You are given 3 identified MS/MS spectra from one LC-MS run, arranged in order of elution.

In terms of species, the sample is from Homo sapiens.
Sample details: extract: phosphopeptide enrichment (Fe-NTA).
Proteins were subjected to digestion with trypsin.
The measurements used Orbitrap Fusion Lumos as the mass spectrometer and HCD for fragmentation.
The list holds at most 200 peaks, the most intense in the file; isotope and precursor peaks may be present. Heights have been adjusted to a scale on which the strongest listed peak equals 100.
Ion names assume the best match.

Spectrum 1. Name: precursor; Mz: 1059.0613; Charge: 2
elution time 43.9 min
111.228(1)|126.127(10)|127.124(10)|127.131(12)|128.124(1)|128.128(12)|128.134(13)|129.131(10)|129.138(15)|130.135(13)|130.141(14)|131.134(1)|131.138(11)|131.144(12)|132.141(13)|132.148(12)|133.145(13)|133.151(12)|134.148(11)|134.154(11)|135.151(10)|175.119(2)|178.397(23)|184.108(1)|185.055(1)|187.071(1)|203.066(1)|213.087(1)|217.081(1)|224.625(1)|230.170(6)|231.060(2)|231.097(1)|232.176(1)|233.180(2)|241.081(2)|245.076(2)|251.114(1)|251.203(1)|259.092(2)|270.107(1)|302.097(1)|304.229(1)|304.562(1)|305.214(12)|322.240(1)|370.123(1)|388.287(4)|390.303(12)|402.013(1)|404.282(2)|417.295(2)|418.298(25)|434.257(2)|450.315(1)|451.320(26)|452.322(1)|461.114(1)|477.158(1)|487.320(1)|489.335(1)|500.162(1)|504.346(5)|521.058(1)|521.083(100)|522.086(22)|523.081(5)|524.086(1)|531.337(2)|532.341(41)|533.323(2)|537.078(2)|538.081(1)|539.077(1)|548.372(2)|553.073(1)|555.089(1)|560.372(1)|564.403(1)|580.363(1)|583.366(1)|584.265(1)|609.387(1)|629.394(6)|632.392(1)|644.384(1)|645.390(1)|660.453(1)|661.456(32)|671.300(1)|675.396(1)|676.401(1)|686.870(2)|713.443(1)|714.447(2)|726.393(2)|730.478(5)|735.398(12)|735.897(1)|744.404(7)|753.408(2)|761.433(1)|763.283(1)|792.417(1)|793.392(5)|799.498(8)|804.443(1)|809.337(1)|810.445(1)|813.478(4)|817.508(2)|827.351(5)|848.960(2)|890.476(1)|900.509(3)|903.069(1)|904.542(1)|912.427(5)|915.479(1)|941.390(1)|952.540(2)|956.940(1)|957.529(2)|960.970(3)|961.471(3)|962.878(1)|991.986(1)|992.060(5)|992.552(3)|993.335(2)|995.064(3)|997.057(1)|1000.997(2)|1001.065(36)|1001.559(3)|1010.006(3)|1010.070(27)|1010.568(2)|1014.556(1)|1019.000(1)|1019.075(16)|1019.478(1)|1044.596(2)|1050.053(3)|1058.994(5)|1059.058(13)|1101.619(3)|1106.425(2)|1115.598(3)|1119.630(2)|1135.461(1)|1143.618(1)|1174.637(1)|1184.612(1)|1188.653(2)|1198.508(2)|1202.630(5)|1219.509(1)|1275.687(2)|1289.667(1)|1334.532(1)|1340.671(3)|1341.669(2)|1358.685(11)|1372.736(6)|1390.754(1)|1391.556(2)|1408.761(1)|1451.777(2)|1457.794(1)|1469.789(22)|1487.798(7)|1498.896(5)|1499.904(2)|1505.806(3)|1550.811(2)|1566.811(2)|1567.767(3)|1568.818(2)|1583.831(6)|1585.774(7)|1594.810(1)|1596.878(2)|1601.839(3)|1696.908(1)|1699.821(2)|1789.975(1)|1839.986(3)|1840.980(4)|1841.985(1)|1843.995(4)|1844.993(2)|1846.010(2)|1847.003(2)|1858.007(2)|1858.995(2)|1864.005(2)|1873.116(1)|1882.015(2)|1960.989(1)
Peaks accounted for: 451.32 -> y1, 564.40 -> y2, 661.46 -> y3, 915.48 -> y5, 1585.77 -> y13, 793.39 -> y13 2+, 1699.82 -> y14, 418.30 -> b1, 532.34 -> b2, 629.39 -> b3, 813.48 -> b5, 900.51 -> b6, 957.53 -> b7, 1014.56 -> b8, 1115.60 -> b9, 1202.63 -> b10, 1289.67 -> b11, 730.48 -> y4-H3PO4, 810.45 -> y4-H2O, 817.51 -> y5-H3PO4, 904.54 -> y6-H3PO4, 1119.63 -> y9-H3PO4, 1390.75 -> y12-H3PO4, 1487.80 -> y13-H3PO4, 1567.77 -> y13-H2O, 744.40 -> y13-H3PO4 2+, 1601.84 -> y14-H3PO4, 1184.61 -> b10-H2O, 1358.69 -> b12-H3PO4, 1568.82 -> b14-H3PO4, 390.30 -> a1, 504.35 -> a2, 1174.64 -> a10, 1010.07 -> prec-H3PO4 2+, 1050.05 -> prec-H2O 2+, 1059.06 -> prec 2+, 305.21 -> whole tag, 126.13 -> tag reporter, 127.12 -> tag reporter, 127.13 -> tag reporter, 128.12 -> tag reporter, 128.13 -> tag reporter, 128.13 -> tag reporter, 129.13 -> tag reporter, 129.14 -> tag reporter, 130.14 -> tag reporter, 130.14 -> tag reporter, 131.13 -> tag reporter, 131.14 -> tag reporter, 131.14 -> tag reporter, 132.14 -> tag reporter, 132.15 -> tag reporter, 133.15 -> tag reporter, 133.15 -> tag reporter, 134.15 -> tag reporter, 134.15 -> tag reporter, 135.15 -> tag reporter, 452.32 -> y1 isotope, 1010.57 -> prec-H3PO4 2+ isotope
Peptide: (tmtpro)-INPPSSGGTSSS(ph)PIK(tmtpro) (0.95)
Protein's organism: Homo sapiens

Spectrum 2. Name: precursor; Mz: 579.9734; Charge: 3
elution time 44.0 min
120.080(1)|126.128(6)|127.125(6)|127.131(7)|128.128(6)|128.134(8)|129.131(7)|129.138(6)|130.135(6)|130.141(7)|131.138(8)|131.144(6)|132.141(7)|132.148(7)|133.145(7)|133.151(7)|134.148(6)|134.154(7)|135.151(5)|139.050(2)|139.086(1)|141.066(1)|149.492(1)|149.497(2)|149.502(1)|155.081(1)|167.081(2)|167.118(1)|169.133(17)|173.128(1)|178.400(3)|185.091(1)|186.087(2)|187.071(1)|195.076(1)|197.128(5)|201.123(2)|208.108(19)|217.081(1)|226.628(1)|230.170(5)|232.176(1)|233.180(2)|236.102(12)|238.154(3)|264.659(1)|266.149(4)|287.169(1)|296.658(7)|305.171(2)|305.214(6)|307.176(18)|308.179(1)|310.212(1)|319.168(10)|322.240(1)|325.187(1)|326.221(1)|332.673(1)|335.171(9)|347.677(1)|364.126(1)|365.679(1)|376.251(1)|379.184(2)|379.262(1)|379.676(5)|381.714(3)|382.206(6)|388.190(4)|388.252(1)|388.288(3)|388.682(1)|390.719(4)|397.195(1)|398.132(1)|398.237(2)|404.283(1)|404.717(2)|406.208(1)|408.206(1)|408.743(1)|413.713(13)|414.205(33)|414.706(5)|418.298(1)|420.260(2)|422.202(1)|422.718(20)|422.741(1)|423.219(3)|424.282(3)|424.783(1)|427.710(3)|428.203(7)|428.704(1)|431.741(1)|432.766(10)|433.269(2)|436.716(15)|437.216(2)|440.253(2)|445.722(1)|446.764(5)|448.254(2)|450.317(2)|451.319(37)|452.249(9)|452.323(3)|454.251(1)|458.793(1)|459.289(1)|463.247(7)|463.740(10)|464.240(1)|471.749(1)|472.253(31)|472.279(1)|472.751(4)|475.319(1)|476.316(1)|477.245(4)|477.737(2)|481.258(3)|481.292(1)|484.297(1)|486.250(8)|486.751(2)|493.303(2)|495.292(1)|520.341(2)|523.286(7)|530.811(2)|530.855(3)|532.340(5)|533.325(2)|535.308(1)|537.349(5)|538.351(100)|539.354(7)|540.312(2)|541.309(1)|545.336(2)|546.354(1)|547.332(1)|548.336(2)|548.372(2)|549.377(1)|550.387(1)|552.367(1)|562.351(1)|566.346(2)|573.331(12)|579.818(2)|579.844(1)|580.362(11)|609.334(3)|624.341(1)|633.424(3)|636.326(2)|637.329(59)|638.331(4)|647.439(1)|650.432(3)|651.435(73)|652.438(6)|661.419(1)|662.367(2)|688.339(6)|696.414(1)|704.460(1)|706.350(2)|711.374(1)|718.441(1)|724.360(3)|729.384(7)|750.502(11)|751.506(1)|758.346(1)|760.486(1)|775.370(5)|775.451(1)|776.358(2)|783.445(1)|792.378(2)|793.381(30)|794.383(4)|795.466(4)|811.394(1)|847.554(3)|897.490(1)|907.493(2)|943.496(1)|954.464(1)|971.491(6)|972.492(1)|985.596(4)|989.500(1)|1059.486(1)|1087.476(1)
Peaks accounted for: 451.32 -> y1, 538.35 -> y2, 651.44 -> y3, 326.22 -> y3 2+, 750.50 -> y4, 847.55 -> y5, 424.28 -> y5 2+, 452.25 -> b1, 523.29 -> b2, 637.33 -> b3, 724.36 -> b4, 1087.48 -> b7, 520.34 -> y2-H2O, 633.42 -> y3-H2O, 458.79 -> y6-H3PO4 2+, 459.29 -> b2-CH4SO, 573.33 -> b3-CH4SO, 706.35 -> b4-H2O, 793.38 -> b5-H3PO4, 989.50 -> b7-H3PO4, 495.29 -> a2, 609.33 -> a3, 1059.49 -> a7, 169.13 -> int. PV-CO, 173.13 -> int. LS-CO, 186.09 -> int. AN, 197.13 -> int. PV, 201.12 -> int. LS, 310.21 -> int. PVL, 364.13 -> int. S(ph)PV, 305.21 -> whole tag, 126.13 -> tag reporter, 127.13 -> tag reporter, 127.13 -> tag reporter, 128.13 -> tag reporter, 128.13 -> tag reporter, 129.13 -> tag reporter, 129.14 -> tag reporter, 130.14 -> tag reporter, 130.14 -> tag reporter, 131.14 -> tag reporter, 131.14 -> tag reporter, 132.14 -> tag reporter, 132.15 -> tag reporter, 133.15 -> tag reporter, 133.15 -> tag reporter, 134.15 -> tag reporter, 134.15 -> tag reporter, 135.15 -> tag reporter, 424.78 -> y5 2+ isotope, 452.32 -> y1 isotope, 539.35 -> y2 isotope, 638.33 -> b3 isotope, 652.44 -> y3 isotope, 751.51 -> y4 isotope, 794.38 -> b5-H3PO4 isotope
Peptide: (tmtpro)-M(ox)ANSS(ph)PVLSK(tmtpro) (0.99)
Protein's organism: Homo sapiens

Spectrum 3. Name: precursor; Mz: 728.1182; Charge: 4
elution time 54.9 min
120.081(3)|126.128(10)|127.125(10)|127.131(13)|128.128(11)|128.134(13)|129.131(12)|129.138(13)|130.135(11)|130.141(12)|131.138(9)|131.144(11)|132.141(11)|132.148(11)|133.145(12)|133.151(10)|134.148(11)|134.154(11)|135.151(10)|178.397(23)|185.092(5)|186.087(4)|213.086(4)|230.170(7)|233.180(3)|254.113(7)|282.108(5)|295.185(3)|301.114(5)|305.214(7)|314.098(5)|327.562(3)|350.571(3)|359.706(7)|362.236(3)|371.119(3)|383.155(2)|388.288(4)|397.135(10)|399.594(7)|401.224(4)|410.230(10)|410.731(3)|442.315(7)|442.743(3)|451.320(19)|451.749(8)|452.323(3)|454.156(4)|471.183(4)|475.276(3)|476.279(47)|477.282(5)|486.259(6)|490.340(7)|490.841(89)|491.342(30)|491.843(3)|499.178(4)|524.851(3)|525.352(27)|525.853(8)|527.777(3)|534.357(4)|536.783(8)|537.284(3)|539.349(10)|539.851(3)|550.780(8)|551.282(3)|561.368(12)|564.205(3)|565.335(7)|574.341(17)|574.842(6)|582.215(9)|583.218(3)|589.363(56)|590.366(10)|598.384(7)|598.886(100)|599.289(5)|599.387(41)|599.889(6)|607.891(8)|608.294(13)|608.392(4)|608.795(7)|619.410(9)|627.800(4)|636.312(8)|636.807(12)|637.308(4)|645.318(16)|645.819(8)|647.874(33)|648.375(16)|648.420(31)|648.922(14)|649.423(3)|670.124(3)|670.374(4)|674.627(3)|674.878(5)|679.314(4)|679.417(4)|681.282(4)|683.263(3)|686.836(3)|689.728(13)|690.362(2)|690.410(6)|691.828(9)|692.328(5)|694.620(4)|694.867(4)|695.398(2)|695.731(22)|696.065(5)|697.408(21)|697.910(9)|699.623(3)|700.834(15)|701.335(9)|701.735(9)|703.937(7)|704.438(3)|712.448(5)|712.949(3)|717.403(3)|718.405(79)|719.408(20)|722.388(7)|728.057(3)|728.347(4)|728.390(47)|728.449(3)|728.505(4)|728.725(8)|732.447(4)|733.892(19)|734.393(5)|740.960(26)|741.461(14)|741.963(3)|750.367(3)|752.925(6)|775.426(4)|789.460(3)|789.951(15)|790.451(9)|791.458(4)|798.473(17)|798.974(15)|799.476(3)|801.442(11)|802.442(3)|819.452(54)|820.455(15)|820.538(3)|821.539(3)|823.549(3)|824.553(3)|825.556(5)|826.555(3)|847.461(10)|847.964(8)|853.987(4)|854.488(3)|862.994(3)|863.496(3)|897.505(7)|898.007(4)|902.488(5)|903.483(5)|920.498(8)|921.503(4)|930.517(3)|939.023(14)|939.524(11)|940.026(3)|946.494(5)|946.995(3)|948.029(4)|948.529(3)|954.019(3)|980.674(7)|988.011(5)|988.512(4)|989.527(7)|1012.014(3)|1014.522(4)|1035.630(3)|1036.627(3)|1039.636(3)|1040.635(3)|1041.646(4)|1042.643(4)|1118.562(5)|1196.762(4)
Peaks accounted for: 451.32 -> y1, 442.32 -> y2 2+, 980.67 -> y3, 490.84 -> y3 2+, 327.56 -> y3 3+, 574.34 -> y4 2+, 647.87 -> y5 2+, 697.41 -> y6 2+, 789.95 -> y8 2+, 847.46 -> y9 2+, 362.24 -> b1, 476.28 -> b2, 589.36 -> b3, 718.41 -> b4, 819.45 -> b5, 920.50 -> b6, 525.35 -> y4-H3PO4 2+, 565.34 -> y4-H2O 2+, 1196.76 -> y5-H3PO4, 598.89 -> y5-H3PO4 2+, 648.42 -> y6-H3PO4 2+, 712.45 -> y7-H3PO4 2+, 752.93 -> y7-NH3 2+, 740.96 -> y8-H3PO4 2+, 798.47 -> y9-H3PO4 2+, 862.99 -> y10-H3PO4 2+, 946.49 -> y11-H3PO4 2+, 801.44 -> b5-H2O, 902.49 -> b6-H2O, 989.53 -> b7-H3PO4, 1118.56 -> b8-H3PO4, 561.37 -> a3, 690.41 -> a4, 791.46 -> a5, 186.09 -> int. GQ, 301.11 -> int. DGQ, 120.08 -> Imm-F, 305.21 -> whole tag, 126.13 -> tag reporter, 127.13 -> tag reporter, 127.13 -> tag reporter, 128.13 -> tag reporter, 128.13 -> tag reporter, 129.13 -> tag reporter, 129.14 -> tag reporter, 130.14 -> tag reporter, 130.14 -> tag reporter, 131.14 -> tag reporter, 131.14 -> tag reporter, 132.14 -> tag reporter, 132.15 -> tag reporter, 133.15 -> tag reporter, 133.15 -> tag reporter, 134.15 -> tag reporter, 134.15 -> tag reporter, 135.15 -> tag reporter, 452.32 -> y1 isotope, 477.28 -> b2 isotope, 491.34 -> y3 2+ isotope, 491.84 -> y3 2+ 2nd isotope, 525.85 -> y4-H3PO4 2+ isotope, 574.84 -> y4 2+ isotope, 590.37 -> b3 isotope, 599.39 -> y5-H3PO4 2+ isotope, 599.89 -> y5-H3PO4 2+ 2nd isotope, 648.38 -> y5 2+ isotope, 648.92 -> y6-H3PO4 2+ isotope, 649.42 -> y6-H3PO4 2+ 2nd isotope, 697.91 -> y6 2+ isotope, 712.95 -> y7-H3PO4 2+ isotope, 719.41 -> b4 isotope, 741.46 -> y8-H3PO4 2+ isotope, 741.96 -> y8-H3PO4 2+ 2nd isotope, 790.45 -> y8 2+ isotope, 798.97 -> y9-H3PO4 2+ isotope, 799.48 -> y9-H3PO4 2+ 2nd isotope, 802.44 -> b5-H2O isotope, 820.46 -> b5 isotope, 847.96 -> y9 2+ isotope, 863.50 -> y10-H3PO4 2+ isotope, 921.50 -> b6 isotope, 947.00 -> y11-H3PO4 2+ isotope
Peptide: (tmtpro)-GNIETTS(ph)EDGQVFS(ph)PK(tmtpro)K(tmtpro) (0.95)
Protein's organism: Homo sapiens